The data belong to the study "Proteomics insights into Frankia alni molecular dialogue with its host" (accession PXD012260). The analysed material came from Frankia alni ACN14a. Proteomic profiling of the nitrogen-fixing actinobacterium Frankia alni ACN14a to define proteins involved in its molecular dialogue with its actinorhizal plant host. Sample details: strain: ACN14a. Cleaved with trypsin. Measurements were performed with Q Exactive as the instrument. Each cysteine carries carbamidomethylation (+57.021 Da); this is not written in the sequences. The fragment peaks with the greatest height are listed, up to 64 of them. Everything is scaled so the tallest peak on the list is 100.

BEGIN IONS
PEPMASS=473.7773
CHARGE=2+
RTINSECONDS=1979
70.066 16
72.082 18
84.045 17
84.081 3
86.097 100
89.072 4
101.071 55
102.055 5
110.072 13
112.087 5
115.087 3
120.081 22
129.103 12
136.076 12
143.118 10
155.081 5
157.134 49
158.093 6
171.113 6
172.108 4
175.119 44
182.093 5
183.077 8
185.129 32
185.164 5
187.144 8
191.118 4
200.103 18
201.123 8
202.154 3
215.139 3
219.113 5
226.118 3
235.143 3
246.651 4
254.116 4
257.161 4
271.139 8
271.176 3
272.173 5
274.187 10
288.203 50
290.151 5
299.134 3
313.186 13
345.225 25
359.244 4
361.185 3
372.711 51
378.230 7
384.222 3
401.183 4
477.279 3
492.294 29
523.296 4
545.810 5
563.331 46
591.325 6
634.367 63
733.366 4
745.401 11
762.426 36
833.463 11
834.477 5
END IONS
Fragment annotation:
mz,ion
175.119,y_1
274.187,y_2
345.225,y_3
492.294,y_4
246.651,y_4++
563.331,y_5
634.367,y_6
762.426,y_7
833.463,y_8
185.129,b_2
313.186,b_3
384.222,b_4
158.093,y_1-NH3
257.161,y_2-NH3
745.401,y_7-NH3
157.134,a_2
143.118,int. AV-CO
171.113,int. AV
172.108,int. AQ-CO
191.118,int. AF-CO
200.103,int. AQ
219.113,int. AF
271.139,int. AQA
290.151,int. AAF
361.185,int. AAFA
72.082,imm V
84.045,imm Q-NH3
86.097,imm L/I
101.071,imm Q
112.087,imm R-NH3
120.081,imm F
Plausible peptides:
1) LAQAAFAVR: 99%
PTMs: none
Theoretical neutral mass: 945.5396 Da
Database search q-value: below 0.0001
From protein: DNA topoisomerase 1 (topA, Q0RBI4)
Location: 326-334
Measured neutral mass: 945.540 Da